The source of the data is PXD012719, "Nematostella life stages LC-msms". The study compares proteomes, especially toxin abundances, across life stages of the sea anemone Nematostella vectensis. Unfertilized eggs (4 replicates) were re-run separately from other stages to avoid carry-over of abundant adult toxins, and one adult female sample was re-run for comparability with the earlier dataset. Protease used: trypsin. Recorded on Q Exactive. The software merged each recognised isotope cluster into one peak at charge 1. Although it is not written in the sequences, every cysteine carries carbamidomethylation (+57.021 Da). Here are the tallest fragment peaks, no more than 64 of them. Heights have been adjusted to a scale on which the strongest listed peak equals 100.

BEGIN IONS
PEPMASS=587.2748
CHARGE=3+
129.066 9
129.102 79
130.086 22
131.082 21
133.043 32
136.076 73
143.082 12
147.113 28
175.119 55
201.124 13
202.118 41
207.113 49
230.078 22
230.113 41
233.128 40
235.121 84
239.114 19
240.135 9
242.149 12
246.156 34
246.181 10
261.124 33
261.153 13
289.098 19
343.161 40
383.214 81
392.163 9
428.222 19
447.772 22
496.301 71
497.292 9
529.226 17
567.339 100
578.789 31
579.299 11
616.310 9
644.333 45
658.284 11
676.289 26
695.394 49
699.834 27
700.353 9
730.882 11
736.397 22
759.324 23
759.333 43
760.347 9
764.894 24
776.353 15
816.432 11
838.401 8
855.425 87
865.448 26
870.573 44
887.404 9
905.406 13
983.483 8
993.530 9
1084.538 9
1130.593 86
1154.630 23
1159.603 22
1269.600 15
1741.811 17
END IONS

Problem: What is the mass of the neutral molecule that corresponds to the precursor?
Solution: 1758.803 Da, found by subtracting 1.00728 from the m/z and multiplying the difference by 3.

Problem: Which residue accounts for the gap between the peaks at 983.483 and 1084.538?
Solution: Between the peaks lies a gap of 101.055, matching threonine (T), for which the residue mass is 101.048.

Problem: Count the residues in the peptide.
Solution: Residues: 14.

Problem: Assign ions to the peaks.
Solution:
y1: 175.119
y2: 246.156
y3: 383.214
y4: 496.301
y5: 567.339
y6: 695.394
y7: 855.425
y7++: 428.222
y8: 983.483
y9: 1084.538
y10++: 616.310
b2: 235.121
b4: 529.226
b5: 676.289
b7: 905.406
y4-NH3++: 240.135
y7-NH3: 838.401
b5-H2O: 658.284
b6-H2O: 759.324
b7-H2O: 887.404
int(TQ-CO): 202.118
int(TQ): 230.113
int(PY-CO): 233.128
int(PY): 261.124
int(QC): 289.098
int(PYM): 392.163
imm. C(cam): 133.043
imm. Y: 136.076

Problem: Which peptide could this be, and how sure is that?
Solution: HPYMFTQCQAIHAR
Estimated probability: 0.99